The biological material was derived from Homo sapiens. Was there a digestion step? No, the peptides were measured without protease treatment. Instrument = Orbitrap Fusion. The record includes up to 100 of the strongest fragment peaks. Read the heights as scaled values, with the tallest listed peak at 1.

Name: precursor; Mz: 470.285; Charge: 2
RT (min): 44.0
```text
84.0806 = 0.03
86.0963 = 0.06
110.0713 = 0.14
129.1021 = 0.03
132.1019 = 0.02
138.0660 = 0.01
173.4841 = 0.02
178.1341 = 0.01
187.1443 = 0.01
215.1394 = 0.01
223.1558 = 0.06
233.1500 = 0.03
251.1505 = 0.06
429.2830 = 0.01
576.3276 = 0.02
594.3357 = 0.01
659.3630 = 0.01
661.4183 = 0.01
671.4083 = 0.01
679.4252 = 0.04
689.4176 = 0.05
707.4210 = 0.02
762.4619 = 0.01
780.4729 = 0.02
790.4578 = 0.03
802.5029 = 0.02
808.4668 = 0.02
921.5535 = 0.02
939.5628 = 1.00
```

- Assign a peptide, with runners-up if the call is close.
  HLGKGTLTL
P(correct): 0.99
Other possibilities: none

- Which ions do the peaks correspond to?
  84.08  immonium K-NH3
86.10  immonium L/I
110.07  immonium H
132.10  y1
215.14  y2-H2O
223.16  a2
233.15  y2
251.15  b2
576.33  b6-H2O
594.34  b6
671.41  y7-H2O
679.43  a7
689.42  y7
707.42  b7
780.47  a8
790.46  b8-H2O
802.50  y8
808.47  b8
939.56  prec

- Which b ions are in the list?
  b2, b6, b7 and b8.

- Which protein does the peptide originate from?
  26S proteasome non-ATPase regulatory subunit 2 (PSMD2, Q13200), residues 770 to 778.

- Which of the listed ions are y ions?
  y1, y2, y7 and y8.

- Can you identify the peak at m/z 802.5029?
  You are looking at y8 at m/z 802.5029, which corresponds to the last 8 residues (LGKGTLTL), charge 1+.